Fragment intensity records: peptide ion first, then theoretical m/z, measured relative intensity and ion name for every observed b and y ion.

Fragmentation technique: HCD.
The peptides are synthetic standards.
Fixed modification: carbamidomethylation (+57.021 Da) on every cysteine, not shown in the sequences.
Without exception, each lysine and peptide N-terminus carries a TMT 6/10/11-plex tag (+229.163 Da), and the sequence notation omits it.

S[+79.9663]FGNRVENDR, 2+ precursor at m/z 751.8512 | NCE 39
{175.119, 100} (y1+); {290.146, 6} (y2+); {397.169, 3} (b1+); {404.189, 16} (y3+);
{451.726, 1} (y7++); {480.236, 2} (y8++); {533.231, 5} (y4+); {553.771, 5} (y9++);
{632.300, 8} (y5+); {1213.556, 17} (b8+)

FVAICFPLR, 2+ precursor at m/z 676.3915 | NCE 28
{175.119, 91} (y1+); {377.239, 100} (b1+); {385.256, 25} (y3+); {476.307, 71} (b2+);
{532.324, 13} (y4+); {547.344, 46} (b3+); {660.428, 51} (b4+); {692.355, 32} (y5+);
{805.439, 27} (y6+); {820.459, 48} (b5+); {876.476, 68} (y7+); {967.527, 49} (b6+);
{975.544, 63} (y8+); {1177.664, 23} (b8+)

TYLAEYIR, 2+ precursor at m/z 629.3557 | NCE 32
{175.119, 74} (y1+); {288.203, 4} (y2+); {331.218, 20} (b1+); {451.266, 38} (y3+);
{494.281, 18} (b2+); {580.309, 3} (y4+); {651.346, 12} (y5+); {678.402, 32} (b4+);
{764.430, 15} (y6+); {807.445, 100} (b5+); {927.493, 32} (y7+); {970.508, 63} (b6+);
{1083.592, 20} (b7+)

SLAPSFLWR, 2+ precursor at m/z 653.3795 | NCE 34
{175.119, 100} (y1+); {317.202, 58} (b1+); {361.198, 12} (y2+); {430.286, 55} (b2+);
{474.282, 5} (y3+); {501.323, 99} (b3+); {598.376, 2} (b4+); {621.351, 4} (y4+);
{685.408, 30} (b5+); {708.383, 3} (y5+); {805.436, 56} (y6+); {832.477, 55} (b6+);
{876.473, 28} (y7+); {945.561, 55} (b7+); {989.557, 20} (y8+); {1131.640, 11} (b8+)

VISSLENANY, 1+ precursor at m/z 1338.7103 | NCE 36
{296.124, 1} (y2+); {329.239, 100} (b1+); {442.323, 60} (b2+); {529.355, 56} (b3+);
{616.387, 75} (b4+); {729.471, 29} (b5+); {858.513, 41} (b6+); {972.556, 28} (b7+);
{1043.593, 7} (b8+); {1157.636, 3} (b9+)

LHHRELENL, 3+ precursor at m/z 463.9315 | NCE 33
{132.102, 19} (y1+); {240.660, 4} (b2++); {246.145, 4} (y2+); {309.190, 2} (b3++);
{343.254, 14} (b1+); {387.240, 6} (b4++); {451.762, 15} (b5++); {455.741, 2} (y7++);
{480.313, 17} (b2+); {508.304, 17} (b6++); {572.825, 72} (b7++); {617.372, 2} (b3+);
{629.846, 100} (b8++); {773.415, 2} (y6+); {910.474, 1} (y7+)

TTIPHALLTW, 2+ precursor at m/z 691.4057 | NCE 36
{205.097, 3} (y1+); {306.145, 6} (y2+); {390.234, 100} (b5++); {419.235, 2} (y7++);
{425.753, 85} (b6++); {432.266, 7} (b2+); {482.295, 21} (b7++); {538.837, 3} (b8++);
{545.350, 50} (b3+); {642.402, 6} (b4+); {779.461, 5} (b5+); {850.498, 3} (b6+);
{963.582, 1} (b7+)

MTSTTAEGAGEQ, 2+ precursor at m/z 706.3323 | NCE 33
{147.076, 100} (y1+); {276.119, 7} (y2+); {333.140, 10} (y3+); {590.242, 9} (y6+);
{650.338, 20} (b4+); {751.386, 35} (b5+); {822.423, 39} (b6+); {951.465, 45} (b7+);
{1008.487, 51} (b8+); {1079.524, 32} (b9+); {1136.546, 25} (b10+); {1265.588, 25} (b11+)

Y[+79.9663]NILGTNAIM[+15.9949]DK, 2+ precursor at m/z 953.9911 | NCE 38
{376.276, 100} (y1+); {473.200, 25} (b1+); {491.303, 20} (y2+); {587.243, 54} (b2+);
{638.338, 6} (y3+); {700.327, 51} (b3+); {751.422, 3} (y4+); {813.411, 40} (b4+);
{822.459, 2} (y5+); {870.432, 13} (b5+); {936.502, 4} (y6+); {971.480, 4} (b6+);
{1037.550, 2} (y7+); {1085.523, 13} (b7+); {1094.571, 6} (y8+); {1156.560, 15} (b8+);
{1207.655, 3} (y9+); {1269.644, 9} (b9+)

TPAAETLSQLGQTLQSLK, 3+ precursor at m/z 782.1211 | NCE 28
{331.218, 10} (b1+); {376.276, 86} (y1+); {409.271, 4} (y5++); {459.795, 6} (y6++);
{489.360, 49} (y2+); {499.308, 6} (b3+); {552.335, 6} (y8++); {570.345, 10} (b4+);
{576.392, 98} (y3+); {608.877, 8} (y9++); {672.906, 4} (y10++); {699.387, 24} (b5+);
{704.450, 100} (y4+); {800.435, 22} (b6+); {817.534, 57} (y5+); {913.519, 37} (b7+);
{918.582, 47} (y6+); {1000.551, 18} (b8+); {1046.641, 16} (y7+); {1103.662, 51} (y8+);
{1128.610, 27} (b9+); {1216.746, 12} (y9+); {1241.694, 35} (b10+); {1298.715, 18} (b11+);
{1426.774, 8} (b12+)